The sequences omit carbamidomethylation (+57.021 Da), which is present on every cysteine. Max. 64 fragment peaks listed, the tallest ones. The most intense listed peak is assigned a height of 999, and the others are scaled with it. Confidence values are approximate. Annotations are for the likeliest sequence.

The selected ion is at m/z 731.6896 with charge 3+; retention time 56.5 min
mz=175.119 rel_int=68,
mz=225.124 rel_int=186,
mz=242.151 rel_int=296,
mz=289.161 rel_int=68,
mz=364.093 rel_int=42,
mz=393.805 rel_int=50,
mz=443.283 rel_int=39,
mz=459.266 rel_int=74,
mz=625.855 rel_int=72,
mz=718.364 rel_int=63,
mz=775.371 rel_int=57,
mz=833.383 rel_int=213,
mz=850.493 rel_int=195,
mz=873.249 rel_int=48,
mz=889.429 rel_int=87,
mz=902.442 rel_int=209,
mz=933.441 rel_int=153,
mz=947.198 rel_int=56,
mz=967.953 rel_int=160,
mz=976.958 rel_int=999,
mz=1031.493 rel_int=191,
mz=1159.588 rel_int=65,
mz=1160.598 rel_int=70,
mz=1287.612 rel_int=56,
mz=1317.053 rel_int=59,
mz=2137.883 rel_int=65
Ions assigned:
175.119  y1
289.161  y2
459.266  y4
902.442  y8
1031.493  y9
1159.588  y10
775.371  y13++
889.429  y15++
242.151  b2
967.953  y17-NH3++
225.124  b2-NH3
1160.598  y10 M+1
Interpretation: LQSSIDDFQKESNNQAVNR
Confidence: 99%
Runners-up: nothing close
Explained intensity: 42% | Bond coverage: 9 of 18 | Source protein: Glucose-6-phosphate 1-dehydrogenase (gspd-1, Q27464) | Location: 123-141 | Species: Caenorhabditis elegans | Neutral mass: 2192.047 Da | Residues whose order the peaks leave open: L1-Q2, I5-D6, D7-Q9, S12-Q15, A16-V17

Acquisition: Biological source: Caenorhabditis elegans. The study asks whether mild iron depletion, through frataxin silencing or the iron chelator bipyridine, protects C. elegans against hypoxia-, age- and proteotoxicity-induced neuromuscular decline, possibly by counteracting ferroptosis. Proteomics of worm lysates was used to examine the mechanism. Sample details: material: whole worms; extract: tryptic digest of worm lysate. Protease for the digest: trypsin. Data acquired on Q Exactive.